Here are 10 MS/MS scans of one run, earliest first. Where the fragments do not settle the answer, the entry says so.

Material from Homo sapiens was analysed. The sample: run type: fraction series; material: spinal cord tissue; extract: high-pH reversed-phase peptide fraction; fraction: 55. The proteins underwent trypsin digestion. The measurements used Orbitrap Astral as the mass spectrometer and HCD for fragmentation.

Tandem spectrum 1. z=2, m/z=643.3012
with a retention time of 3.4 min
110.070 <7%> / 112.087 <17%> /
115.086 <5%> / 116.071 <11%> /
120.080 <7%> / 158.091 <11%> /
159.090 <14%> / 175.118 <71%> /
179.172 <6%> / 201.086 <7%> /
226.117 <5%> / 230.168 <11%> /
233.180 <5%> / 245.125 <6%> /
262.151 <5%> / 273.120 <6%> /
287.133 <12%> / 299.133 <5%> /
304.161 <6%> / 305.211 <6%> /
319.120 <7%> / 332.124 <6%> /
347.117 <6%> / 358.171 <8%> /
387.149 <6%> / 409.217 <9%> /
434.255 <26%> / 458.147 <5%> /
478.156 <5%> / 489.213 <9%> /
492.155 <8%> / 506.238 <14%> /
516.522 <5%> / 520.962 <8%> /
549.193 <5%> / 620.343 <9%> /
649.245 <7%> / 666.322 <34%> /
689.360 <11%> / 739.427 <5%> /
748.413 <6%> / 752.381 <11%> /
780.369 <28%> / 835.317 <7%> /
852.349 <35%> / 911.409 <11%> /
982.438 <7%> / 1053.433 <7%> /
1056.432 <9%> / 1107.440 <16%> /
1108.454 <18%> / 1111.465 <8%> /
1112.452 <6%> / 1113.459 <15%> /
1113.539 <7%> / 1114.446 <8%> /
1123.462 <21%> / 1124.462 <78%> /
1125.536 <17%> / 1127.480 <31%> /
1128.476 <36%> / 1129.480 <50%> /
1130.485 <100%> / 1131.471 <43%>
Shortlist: {"(tmtpro)-EWC(cam)MAER": "99%"}
Calculated monoisotopic mass: 1284.5916 Da; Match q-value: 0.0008
Peak labels: 112.087 imm. R-NH3, 158.091 y1-NH3, 159.090 imm. W, 175.118 y1, 287.133 y2-NH3, 304.161 y2, 305.211 cleaved tag, 332.124 internal MAE, 358.171 y3-NH3, 434.255 b1, 478.156 internal WC(cam)M, 489.213 y4-NH3, 492.155 internal C(cam)MAE, 506.238 y4, 549.193 internal WC(cam)MA, 620.343 b2, 649.245 y5-NH3, 752.381 a3, 780.369 b3, 835.317 y6-NH3, 852.349 y6, 911.409 b4, 982.438 b5, 1111.465 b6

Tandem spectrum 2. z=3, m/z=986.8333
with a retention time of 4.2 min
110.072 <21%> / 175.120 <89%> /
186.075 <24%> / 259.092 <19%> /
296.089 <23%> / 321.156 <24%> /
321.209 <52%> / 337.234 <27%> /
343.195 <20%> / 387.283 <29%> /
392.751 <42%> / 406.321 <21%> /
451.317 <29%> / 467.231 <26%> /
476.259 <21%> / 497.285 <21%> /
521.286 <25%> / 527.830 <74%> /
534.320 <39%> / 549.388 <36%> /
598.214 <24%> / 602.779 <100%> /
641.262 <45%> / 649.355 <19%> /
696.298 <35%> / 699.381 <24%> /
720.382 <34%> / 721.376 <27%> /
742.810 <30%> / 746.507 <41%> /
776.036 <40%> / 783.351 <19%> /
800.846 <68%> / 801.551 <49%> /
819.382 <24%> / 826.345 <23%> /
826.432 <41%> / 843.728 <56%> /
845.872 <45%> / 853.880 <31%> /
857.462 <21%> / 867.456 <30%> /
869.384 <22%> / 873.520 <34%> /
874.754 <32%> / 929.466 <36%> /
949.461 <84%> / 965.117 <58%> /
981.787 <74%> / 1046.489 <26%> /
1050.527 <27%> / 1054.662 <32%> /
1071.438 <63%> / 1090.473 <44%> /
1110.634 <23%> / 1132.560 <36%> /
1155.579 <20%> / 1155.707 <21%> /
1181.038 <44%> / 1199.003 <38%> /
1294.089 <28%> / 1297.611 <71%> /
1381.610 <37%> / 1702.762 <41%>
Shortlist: {"(tmtpro)-SNSQSDSHDEEVSPTPPNPVVK(tmtpro)": "90%"}
Calculated monoisotopic mass: 2957.4864 Da; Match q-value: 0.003
Peak labels: 110.072 imm. H, 451.317 y1, 527.830 y7++, 696.298 b10++, 721.376 b4, 746.507 y4, 853.880 b13++, 1054.662 y7, 1155.707 y8

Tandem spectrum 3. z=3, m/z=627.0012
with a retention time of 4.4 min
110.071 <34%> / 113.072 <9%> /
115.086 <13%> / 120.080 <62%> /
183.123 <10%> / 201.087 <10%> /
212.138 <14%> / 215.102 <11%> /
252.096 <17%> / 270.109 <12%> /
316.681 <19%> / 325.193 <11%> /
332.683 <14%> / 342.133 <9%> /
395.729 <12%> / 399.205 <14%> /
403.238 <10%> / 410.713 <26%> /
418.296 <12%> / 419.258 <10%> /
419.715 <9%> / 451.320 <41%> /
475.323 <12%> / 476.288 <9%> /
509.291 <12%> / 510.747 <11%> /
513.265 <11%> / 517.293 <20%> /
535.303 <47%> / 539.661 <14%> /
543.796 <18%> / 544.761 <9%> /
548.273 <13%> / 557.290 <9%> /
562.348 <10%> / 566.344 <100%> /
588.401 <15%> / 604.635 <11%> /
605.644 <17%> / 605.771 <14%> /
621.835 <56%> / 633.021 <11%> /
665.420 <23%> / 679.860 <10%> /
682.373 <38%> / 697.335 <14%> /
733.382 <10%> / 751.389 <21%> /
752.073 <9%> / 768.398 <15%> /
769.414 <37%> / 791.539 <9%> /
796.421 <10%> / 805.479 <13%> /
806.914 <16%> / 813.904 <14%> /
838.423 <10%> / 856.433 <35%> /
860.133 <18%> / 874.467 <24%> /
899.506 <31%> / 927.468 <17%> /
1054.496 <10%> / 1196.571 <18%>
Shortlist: {"(tmtpro)-ETFSSAEGTVDK(tmtpro)": "99%"}
Calculated monoisotopic mass: 1877.9868 Da; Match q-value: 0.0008
Peak labels: 120.080 imm. F, 201.087 internal AE, 215.102 internal VD, 403.238 y5-H2O++, 451.320 y1, 517.293 b2-H2O, 535.303 b2, 566.344 y2, 665.420 y3, 682.373 b3, 751.389 b4-H2O, 769.414 b4, 805.479 y5-H2O, 838.423 b5-H2O, 856.433 b5, 927.468 b6, 1196.571 b9-H2O

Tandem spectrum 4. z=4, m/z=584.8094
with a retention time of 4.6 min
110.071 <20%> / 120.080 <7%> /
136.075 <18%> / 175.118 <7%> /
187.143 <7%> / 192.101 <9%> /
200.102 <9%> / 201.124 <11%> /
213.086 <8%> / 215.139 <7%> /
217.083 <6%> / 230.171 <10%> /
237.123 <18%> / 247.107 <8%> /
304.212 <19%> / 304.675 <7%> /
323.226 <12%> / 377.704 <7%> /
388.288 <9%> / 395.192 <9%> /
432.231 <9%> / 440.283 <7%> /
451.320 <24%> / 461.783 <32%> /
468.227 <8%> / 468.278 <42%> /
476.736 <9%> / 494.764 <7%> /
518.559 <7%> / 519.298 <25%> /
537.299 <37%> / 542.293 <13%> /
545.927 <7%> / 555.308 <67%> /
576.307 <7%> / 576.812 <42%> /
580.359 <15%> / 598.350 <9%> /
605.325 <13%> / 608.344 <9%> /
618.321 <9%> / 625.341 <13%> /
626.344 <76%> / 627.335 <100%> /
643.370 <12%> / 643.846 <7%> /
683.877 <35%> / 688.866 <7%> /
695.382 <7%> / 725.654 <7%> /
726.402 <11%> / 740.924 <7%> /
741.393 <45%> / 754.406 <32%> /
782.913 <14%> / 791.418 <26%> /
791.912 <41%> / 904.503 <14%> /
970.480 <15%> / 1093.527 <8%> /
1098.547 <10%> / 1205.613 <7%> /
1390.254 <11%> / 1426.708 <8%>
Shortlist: {"(tmtpro)-YSAQTDITDDSLDRK(tmtpro)": "99%"}
Calculated monoisotopic mass: 2335.2153 Da; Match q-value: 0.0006
Peak labels: 136.075 imm. Y, 187.143 internal IT-CO, 200.102 internal AQ, 201.124 internal SL, 215.139 internal IT, 217.083 internal TD, 304.212 y2++, 440.283 a1, 451.320 y1, 461.783 y5++, 468.278 b1, 519.298 y6++, 537.299 b2-H2O, 555.308 b2, 576.812 y7++, 598.350 a3, 618.321 y8-H2O++, 626.344 b3, 627.335 y8++, 683.877 y9++, 741.393 y10++, 754.406 b4, 782.913 y11-H2O++, 791.912 y11++, 970.480 b6

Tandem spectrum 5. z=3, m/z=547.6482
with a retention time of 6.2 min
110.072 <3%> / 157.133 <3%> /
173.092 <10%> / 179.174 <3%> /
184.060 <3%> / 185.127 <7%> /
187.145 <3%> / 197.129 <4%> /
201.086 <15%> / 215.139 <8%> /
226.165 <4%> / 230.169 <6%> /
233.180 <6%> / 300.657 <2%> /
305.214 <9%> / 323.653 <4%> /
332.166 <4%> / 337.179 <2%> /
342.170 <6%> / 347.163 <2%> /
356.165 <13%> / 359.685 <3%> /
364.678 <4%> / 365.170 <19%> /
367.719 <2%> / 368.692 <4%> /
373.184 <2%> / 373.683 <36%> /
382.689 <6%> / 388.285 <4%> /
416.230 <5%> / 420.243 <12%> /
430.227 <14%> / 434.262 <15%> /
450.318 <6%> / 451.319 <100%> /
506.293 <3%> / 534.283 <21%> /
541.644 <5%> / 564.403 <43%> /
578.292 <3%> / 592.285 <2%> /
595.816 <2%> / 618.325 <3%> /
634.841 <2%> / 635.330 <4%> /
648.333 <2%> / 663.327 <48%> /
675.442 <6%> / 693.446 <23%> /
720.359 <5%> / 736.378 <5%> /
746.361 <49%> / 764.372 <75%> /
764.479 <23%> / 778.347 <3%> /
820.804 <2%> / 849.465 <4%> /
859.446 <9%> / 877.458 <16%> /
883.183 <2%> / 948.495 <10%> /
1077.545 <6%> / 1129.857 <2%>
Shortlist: {"(tmtpro)-DNETLAELK(tmtpro)": "99%"}
Calculated monoisotopic mass: 1639.9278 Da; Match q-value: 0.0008
Peak labels: 157.133 internal LA-CO, 173.092 internal AE-CO, 185.127 internal LA, 187.145 internal TL-CO, 197.129 internal TL-H2O, 201.086 internal AE, 215.139 internal TL, 226.165 y1++, 305.214 cleaved tag, 420.243 b1, 451.319 y1, 506.293 a2, 534.283 b2, 541.644 precursor-H2O+++, 564.403 y2, 635.330 a3, 663.327 b3, 675.442 y3-H2O, 693.446 y3, 736.378 a4, 746.361 b4-H2O, 764.372 b4, 764.479 y4, 849.465 a5, 859.446 b5-H2O, 877.458 b5, 948.495 b6, 1077.545 b7

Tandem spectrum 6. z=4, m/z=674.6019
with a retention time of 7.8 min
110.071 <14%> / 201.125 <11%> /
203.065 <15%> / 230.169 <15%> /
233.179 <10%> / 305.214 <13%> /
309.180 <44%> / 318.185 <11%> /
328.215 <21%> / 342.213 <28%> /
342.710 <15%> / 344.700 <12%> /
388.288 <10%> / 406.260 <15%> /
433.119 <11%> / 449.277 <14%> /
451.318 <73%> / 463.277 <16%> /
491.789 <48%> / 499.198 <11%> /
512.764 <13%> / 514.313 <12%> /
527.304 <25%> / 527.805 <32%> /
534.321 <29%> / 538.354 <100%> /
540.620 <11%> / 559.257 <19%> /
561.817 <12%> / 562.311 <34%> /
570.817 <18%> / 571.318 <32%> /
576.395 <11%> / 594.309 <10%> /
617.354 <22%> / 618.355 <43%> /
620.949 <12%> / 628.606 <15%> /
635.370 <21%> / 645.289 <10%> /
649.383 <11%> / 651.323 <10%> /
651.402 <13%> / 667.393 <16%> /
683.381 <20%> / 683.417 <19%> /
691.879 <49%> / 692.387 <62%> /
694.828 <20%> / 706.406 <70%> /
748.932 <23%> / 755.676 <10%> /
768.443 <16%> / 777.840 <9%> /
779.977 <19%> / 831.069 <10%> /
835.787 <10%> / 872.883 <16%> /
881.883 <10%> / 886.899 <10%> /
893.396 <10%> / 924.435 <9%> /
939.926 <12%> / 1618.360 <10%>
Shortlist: {"(tmtpro)-QLHLEGASLELSDDDTESK(tmtpro)": "99%"}
Calculated monoisotopic mass: 2694.3845 Da; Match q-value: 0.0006
Peak labels: 110.071 imm. H, 201.125 internal SL, 203.065 internal SD, 305.214 cleaved tag, 342.213 b3++, 433.119 internal SDDD, 451.318 y1, 463.277 b5++, 491.789 b6++, 527.304 b7++, 527.805 b7++ iso1, 538.354 y2, 561.817 b8-H2O++, 562.311 b8-NH3++, 570.817 b8++, 618.355 b9-H2O++, 649.383 y3-H2O, 667.393 y3, 683.381 b10-NH3++, 683.417 b3, 691.879 b10++, 692.387 b10++ iso1, 768.443 y4

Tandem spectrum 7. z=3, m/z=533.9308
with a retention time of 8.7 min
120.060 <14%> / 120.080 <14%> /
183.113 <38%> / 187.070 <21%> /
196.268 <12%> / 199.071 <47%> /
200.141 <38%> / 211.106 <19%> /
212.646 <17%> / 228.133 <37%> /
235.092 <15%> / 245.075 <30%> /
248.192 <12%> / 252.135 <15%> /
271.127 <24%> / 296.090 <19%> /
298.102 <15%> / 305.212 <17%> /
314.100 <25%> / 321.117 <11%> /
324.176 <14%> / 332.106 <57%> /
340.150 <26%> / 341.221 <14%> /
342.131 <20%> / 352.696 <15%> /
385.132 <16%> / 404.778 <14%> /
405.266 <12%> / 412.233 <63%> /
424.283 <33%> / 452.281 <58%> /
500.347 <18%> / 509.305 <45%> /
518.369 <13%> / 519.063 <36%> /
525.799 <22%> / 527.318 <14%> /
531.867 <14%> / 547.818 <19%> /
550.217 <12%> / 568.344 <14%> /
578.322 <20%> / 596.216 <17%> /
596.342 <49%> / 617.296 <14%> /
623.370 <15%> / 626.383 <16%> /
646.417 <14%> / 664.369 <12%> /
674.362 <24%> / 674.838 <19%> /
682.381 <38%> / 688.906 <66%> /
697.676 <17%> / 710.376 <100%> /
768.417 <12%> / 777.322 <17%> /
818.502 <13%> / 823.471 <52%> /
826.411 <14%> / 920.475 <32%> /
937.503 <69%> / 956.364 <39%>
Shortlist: {"(tmtpro)-FGSNINLEADES": "99%"}
Calculated monoisotopic mass: 1598.7749 Da; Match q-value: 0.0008
Peak labels: 120.080 imm. F, 235.092 y2, 305.212 cleaved tag, 332.106 y3-H2O, 341.221 internal INL, 424.283 a1, 452.281 b1, 509.305 b2, 568.344 a3, 578.322 b3-H2O, 596.342 b3, 682.381 a4, 710.376 b4, 777.322 y7, 823.471 b5, 920.475 b6-NH3, 937.503 b6

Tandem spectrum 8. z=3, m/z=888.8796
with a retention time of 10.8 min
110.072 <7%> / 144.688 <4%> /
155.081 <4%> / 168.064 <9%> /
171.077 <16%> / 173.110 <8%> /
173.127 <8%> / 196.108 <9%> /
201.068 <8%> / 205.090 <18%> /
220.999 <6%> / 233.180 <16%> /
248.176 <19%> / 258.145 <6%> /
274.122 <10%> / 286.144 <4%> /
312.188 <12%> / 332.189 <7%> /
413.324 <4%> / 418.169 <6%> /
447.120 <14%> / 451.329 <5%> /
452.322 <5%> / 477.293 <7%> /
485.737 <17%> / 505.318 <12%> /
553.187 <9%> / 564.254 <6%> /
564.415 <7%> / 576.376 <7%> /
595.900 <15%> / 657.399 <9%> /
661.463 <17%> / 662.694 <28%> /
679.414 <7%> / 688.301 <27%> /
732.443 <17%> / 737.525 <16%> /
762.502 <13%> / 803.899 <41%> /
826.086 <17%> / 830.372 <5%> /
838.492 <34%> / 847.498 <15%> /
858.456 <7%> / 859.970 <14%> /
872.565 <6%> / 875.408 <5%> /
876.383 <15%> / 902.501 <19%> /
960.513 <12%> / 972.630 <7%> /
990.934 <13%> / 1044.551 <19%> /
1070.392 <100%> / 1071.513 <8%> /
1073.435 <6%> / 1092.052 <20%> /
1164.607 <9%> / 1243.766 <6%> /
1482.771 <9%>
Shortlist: {"(tmtpro)-K(tmtpro)ISLPGQMAGTPITPLK(tmtpro)": "90%"}
Calculated monoisotopic mass: 2663.6230 Da; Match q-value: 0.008
Peak labels: 451.329 y1, 564.415 y2, 661.463 y3, 732.443 b8++, 737.525 b1, 762.502 y4, 838.492 b11-NH3++, 972.630 y6

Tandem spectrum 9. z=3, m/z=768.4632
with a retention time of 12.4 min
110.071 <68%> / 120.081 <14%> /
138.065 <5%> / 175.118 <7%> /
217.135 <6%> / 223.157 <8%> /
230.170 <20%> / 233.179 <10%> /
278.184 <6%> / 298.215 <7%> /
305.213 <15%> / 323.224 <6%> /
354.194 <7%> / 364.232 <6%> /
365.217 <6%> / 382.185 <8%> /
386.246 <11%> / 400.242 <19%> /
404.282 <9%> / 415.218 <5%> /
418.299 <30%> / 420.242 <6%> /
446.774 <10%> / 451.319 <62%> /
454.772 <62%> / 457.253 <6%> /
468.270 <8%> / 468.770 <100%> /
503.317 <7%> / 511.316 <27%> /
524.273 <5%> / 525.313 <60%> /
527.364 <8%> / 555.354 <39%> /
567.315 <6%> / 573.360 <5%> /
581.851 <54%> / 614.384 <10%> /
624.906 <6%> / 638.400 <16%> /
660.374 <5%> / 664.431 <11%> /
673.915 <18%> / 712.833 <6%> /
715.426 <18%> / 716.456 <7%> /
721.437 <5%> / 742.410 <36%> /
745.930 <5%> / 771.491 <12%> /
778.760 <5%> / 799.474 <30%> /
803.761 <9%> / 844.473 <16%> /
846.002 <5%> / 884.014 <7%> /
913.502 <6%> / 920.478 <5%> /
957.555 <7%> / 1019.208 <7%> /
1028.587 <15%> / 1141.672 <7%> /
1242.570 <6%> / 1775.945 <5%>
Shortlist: {"(tmtpro)-IHPFHILIALETYK(tmtpro)": "99%"}
Calculated monoisotopic mass: 2302.3699 Da; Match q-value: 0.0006
Peak labels: 110.071 imm. H, 120.081 imm. F, 278.184 b2++, 305.213 cleaved tag, 364.232 internal HIL, 382.185 internal HPF, 400.242 b4++, 415.218 internal ALET, 418.299 b1, 451.319 y1, 468.770 b5++, 525.313 b6++, 527.364 a2, 555.354 b2, 581.851 b7++, 614.384 y2, 638.400 b8++, 673.915 b9++, 715.426 y3, 721.437 internal PFHILI, 799.474 b4, 844.473 y4, 957.555 y5, 1028.587 y6, 1141.672 y7

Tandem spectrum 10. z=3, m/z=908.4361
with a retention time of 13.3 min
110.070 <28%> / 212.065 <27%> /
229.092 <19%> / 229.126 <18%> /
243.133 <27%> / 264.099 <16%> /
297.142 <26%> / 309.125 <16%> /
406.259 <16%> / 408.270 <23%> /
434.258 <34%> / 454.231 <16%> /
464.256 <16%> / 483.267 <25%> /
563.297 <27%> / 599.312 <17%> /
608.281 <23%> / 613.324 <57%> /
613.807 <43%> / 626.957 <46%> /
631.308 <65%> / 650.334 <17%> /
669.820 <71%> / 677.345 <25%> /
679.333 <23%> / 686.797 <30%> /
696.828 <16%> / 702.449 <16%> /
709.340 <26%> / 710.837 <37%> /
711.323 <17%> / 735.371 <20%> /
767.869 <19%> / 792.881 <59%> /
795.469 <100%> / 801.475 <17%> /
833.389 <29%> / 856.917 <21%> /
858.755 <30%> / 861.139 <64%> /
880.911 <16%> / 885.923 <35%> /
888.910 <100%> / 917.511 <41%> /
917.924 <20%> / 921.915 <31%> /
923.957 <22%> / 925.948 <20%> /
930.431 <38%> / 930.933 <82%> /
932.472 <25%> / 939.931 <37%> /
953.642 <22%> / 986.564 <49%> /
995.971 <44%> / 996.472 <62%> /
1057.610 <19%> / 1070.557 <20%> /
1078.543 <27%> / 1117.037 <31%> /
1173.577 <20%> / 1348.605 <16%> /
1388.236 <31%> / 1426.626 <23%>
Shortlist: {"(tmtpro)-EENLSM(ox)HQMLDQTLLELNNM": "75%", "(tmtpro)-EENLSMHQM(ox)LDQTLLELNNM": "15%"}
Peak labels, taking the likeliest candidate: 110.070 imm. H, 264.099 y2, 406.259 a1, 434.258 b1, 563.297 b2, 677.345 b3, 710.837 b9++, 888.910 b12++, 930.431 b13-H2O++, 930.933 b13-NH3++, 995.971 b14++, 996.472 b14++ iso1, 1117.037 b16++, 1173.577 b17++